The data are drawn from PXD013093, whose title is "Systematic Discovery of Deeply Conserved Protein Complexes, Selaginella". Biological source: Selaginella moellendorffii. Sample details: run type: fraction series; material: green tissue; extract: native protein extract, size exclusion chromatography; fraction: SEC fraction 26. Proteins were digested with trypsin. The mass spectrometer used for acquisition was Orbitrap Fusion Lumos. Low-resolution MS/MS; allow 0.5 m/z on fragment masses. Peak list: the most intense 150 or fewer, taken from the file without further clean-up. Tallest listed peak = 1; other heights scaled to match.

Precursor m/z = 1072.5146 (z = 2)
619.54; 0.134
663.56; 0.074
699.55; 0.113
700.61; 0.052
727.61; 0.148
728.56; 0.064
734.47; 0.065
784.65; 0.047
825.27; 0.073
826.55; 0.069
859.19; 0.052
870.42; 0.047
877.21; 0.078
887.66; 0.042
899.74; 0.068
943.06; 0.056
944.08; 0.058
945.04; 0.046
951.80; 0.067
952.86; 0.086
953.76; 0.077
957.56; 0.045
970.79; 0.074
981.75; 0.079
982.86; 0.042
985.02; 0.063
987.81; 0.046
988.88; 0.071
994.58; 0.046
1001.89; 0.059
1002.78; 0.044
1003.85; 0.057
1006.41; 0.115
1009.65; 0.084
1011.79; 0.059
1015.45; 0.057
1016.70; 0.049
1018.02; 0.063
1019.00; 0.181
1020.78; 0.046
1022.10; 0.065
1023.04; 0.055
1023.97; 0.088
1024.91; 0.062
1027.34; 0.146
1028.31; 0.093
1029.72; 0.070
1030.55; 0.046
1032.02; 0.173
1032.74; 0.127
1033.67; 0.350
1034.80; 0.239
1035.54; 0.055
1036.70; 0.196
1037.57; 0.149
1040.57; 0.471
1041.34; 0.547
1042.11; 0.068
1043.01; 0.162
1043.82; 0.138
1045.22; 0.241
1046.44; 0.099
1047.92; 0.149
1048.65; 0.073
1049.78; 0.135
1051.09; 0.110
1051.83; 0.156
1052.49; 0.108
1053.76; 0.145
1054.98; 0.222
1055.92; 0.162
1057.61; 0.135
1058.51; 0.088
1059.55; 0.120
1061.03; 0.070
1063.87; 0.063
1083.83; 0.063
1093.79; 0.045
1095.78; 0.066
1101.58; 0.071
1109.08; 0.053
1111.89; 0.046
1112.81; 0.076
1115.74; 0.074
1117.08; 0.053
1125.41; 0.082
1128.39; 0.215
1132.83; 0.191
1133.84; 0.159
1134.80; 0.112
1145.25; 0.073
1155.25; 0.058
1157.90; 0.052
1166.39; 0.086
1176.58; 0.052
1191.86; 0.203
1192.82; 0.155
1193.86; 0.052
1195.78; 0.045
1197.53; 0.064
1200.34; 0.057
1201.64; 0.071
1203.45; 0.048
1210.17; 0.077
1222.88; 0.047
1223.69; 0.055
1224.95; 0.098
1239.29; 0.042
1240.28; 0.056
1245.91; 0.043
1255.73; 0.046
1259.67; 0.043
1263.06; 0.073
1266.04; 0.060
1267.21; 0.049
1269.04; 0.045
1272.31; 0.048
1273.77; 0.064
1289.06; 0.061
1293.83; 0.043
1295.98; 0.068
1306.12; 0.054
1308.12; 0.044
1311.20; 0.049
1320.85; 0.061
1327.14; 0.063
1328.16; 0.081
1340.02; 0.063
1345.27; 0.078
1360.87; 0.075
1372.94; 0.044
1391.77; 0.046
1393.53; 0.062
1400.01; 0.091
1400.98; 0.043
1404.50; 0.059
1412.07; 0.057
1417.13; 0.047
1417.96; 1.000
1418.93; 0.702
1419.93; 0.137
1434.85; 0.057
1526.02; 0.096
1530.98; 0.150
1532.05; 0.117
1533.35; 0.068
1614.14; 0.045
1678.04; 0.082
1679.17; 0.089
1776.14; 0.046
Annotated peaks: y(13) = 1417.96; y(13) isotope = 1418.93; y(9) = 1033.67; y(9) isotope = 1034.80; y(11) = 1191.86; y(11) isotope = 1192.82; y(14) = 1530.98; b(7) = 727.61; y(5) = 619.54; y(14) isotope = 1532.05; a(7) = 699.55; b(15) = 1526.02; y(15) isotope = 1679.17; y(15) = 1678.04; y(6) = 734.47; b(7) isotope = 728.56; y(12) = 1320.85; b(11)-H2O = 1093.79
Sequence: APGQLM[+15.9949]LPEGTPMADYSPPR
Match probability: 99%
Modified residues: oxidation on M6
Formula: C93H146N24O30S2
Bond coverage: 8 of 19
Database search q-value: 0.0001
Protein: NADH:flavin oxidoreductase/NADH oxidase N-terminal domain-containing protein (SELMODRAFT_173572, D8RRK2)
Species: Selaginella moellendorffii
Precursor neutral mass: 2143.015 Da
Residues whose order the peaks leave open: A1-L5, G10-T11, P12-A14, Y16-R20